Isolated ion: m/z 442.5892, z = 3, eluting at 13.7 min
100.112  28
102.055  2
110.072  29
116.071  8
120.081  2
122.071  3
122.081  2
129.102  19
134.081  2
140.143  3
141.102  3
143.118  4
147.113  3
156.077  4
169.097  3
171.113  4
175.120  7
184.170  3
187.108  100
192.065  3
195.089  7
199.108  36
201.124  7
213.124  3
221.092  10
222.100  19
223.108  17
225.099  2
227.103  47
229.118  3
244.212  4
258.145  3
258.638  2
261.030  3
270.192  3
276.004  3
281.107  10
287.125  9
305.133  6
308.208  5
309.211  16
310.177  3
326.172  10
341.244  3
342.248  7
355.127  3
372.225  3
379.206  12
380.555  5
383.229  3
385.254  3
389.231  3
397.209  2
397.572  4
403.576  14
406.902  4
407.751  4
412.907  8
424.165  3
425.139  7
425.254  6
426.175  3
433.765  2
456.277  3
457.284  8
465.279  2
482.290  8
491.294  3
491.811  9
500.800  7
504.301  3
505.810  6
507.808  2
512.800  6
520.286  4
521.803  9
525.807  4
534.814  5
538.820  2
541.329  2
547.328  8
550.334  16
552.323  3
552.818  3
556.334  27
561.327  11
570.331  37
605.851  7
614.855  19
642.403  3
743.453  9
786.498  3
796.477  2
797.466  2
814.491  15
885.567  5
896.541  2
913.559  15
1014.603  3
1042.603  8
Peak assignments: {"y2": 187.11, "b2": 227.10, "b11^2+": 570.33, "a2": 199.11, "y12^2+": 614.86, "y11^2+": 550.33, "b11-H2O^2+": 561.33, "b3": 326.17, "b9-H2O^2+": 482.29, "y10^2+": 500.80, "y12-H2O^2+": 605.85, "b10^2+": 534.81, "b10-H2O^2+": 525.81, "b9^2+": 491.29, "y3": 258.15, "y9-H2O^2+": 456.28, "y2-H2O": 169.10, "y11-H2O^2+": 541.33, "E immonium": 102.06, "y9^2+": 465.28, "b4": 397.21}
Proposed peptide: PEVATKRKASAPA
Conf.: almost certain
Mods: none
Theoretical neutral mass: 1324.7463 Da
Cleavages seen: 7 of 12
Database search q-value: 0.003
From protein: Histone H1-II-like (LOC103513761, A0A1S3D8U5)
Position in protein: 2-14
Protein's organism: Diaphorina citri
Observed mass: 1324.746 Da

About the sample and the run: Source species: Diaphorina citri. Digestion protocol: none (no protease). Acquisition was done on Orbitrap Fusion Lumos.